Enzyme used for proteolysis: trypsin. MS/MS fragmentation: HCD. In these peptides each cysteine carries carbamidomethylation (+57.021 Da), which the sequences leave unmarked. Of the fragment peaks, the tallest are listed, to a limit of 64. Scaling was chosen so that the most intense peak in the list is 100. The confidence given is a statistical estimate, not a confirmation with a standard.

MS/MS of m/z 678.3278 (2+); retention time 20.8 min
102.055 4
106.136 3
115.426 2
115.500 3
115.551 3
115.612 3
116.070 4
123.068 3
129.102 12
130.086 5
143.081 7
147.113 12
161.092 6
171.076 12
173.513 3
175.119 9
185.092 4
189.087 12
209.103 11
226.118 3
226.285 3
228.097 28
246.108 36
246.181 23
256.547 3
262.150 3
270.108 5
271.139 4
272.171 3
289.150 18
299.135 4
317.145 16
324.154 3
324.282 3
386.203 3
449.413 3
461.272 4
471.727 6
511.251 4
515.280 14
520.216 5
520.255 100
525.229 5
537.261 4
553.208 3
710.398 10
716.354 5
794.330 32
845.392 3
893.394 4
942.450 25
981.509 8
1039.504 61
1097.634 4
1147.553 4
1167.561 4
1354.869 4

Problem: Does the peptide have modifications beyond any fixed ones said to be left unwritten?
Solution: No, nothing to report.

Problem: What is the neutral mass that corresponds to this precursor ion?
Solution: Subtract 1.00728 from the m/z and multiply the result by 2: 1354.641 Da.

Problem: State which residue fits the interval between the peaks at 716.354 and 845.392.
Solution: The spacing of 129.038 matches glutamate (E), whose residue mass is 129.043.

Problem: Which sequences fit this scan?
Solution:
1) TSGAPPESNPGDVK: 99%

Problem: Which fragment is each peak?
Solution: y(1) 147.113, y(2) 246.181, y(5) 515.280, y(7) 716.354, y(8) 845.392, y(9) 942.450, y(9)^2+ 471.727, y(10) 1039.504, y(10)^2+ 520.255, y(12) 1167.561, b(2) 189.087, b(3) 246.108, b(4) 317.145, b(6) 511.251, y(1)-18 129.102, y(1)-17 130.086, b(2)-18 171.076, b(3)-18 228.097, b(4)-18 299.135, a(2) 161.092, a(4) 289.150, internal GAP 226.118, internal PGD 270.108, internal PPE 324.154, internal PPESN 525.229, imm. E 102.055

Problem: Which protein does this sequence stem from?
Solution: Neurofascin (NFASC, O94856), residues 722 to 735.